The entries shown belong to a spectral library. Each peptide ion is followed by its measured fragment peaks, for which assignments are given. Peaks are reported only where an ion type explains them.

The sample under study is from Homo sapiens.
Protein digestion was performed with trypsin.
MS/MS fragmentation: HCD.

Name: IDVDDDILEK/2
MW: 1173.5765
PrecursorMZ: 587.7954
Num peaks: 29
102.055 12 Imm-E
129.102 62 y1-H2O
130.086 24 y1-NH3
147.113 43 y1
187.107 19 int DV-CO
199.180 34 int IL-CO
201.123 75 a2
215.103 12 int DV
215.139 13 int LE-CO
227.175 18 int IL
229.118 100 b2
243.132 9 int LE
258.145 19 y2-H2O
276.155 22 y2
330.129 9 int DVD
344.145 11 int DDI
346.088 18 int DDD
389.240 42 y3
445.155 15 int DVDD
459.170 22 int DDDI
502.324 20 y4
530.244 8 a5
558.238 7 b5
617.351 17 y5
673.265 12 b6
732.377 28 y6
847.402 67 y7
946.470 74 y8
1061.498 80 y9
Estimated confidence: 0.99

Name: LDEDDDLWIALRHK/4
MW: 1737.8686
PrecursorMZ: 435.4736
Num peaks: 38
102.055 5 Imm-E
110.071 7 Imm-H
129.102 20 y1-H2O
130.086 9 y1-NH3
147.112 12 y1
157.133 9 int IA-CO
159.091 93 Imm-W
185.128 6 int IA
201.123 21 a2
217.081 11 int DE-CO
227.064 7 int DE-H2O
229.118 30 b2
231.061 7 int DD
245.076 18 int DE
266.161 6 y2-H2O
272.175 66 int LW-CO
300.170 20 int LW
312.700 17 y5^2
341.229 9 int ALR
342.092 11 int DED-H2O
344.145 6 int DDL
346.088 12 int DDD
358.160 9 b3
360.103 12 int DED
369.242 53 y6^2
440.272 7 y3
453.769 31 y7-NH3^2
462.281 49 y7^2
473.187 14 b4
475.130 15 int DEDD
518.822 8 y8^2
553.355 22 y4
570.201 7 b5-H2O
588.214 16 b5
624.393 100 y5
685.229 8 b6-H2O
703.240 27 b6
737.476 34 y6
Estimated confidence: 0.99

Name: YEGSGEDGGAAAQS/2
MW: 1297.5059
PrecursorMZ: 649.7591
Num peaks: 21
101.071 47 Imm-Q
106.050 24 y1
136.076 54 Imm-Y
143.082 27 int AA
187.071 14 int EG
200.103 66 int AQ
216.097 100 y2-H2O
217.081 67 y2-NH3
234.109 41 y2
265.118 47 a2
287.135 13 y3-H2O
288.120 21 y3-NH3
293.114 32 b2
305.145 14 y3
350.139 15 b3
834.285 19 b9-H2O
852.296 23 b9
905.328 26 b10-H2O
923.332 65 b10
976.356 25 b11-H2O
994.370 37 b11
Estimated confidence: 0.99

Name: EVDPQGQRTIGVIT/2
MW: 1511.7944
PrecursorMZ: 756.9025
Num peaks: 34
102.055 10 a1
120.066 20 y1
129.102 17 int GV-CO
157.097 10 int GV
187.107 11 int VD-CO
201.123 65 a2
211.107 43 b2-H2O
215.103 20 int VD
215.138 21 y2-H2O
226.118 50 int PQ
229.118 16 b2
233.149 100 y2
270.180 23 int IGV
326.134 41 b3-H2O
341.145 10 int DPQ
344.145 14 b3
497.239 11 b9-H2O^2
582.293 18 b11-H2O^2
585.335 53 y11^2
591.299 49 b11^2
640.833 37 b12^2
759.469 17 y7
944.550 49 y9
1011.477 11 b9
1072.615 10 y10
1096.569 10 a10
1124.560 19 b10
1163.577 34 b11-H2O
1169.662 86 y11
1181.587 34 b11
1252.664 28 a12
1262.648 39 b12-H2O
1280.656 86 b12
1284.692 25 y12
Estimated confidence: 0.99

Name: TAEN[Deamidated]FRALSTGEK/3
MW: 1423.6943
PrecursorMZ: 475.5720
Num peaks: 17
102.055 21 Imm-E
120.081 56 Imm-F
129.102 66 y1-H2O
130.086 31 y1-NH3
145.097 90 a2
147.113 50 y1
155.081 6 b2-H2O
173.092 37 b2
258.145 9 y2-H2O
333.176 8 y3
504.777 100 y9^2
521.255 6 y5
562.291 32 y10^2
617.803 15 y11-H2O^2
626.811 61 y11^2
662.330 27 y12^2
705.375 6 y7
Estimated confidence: 0.99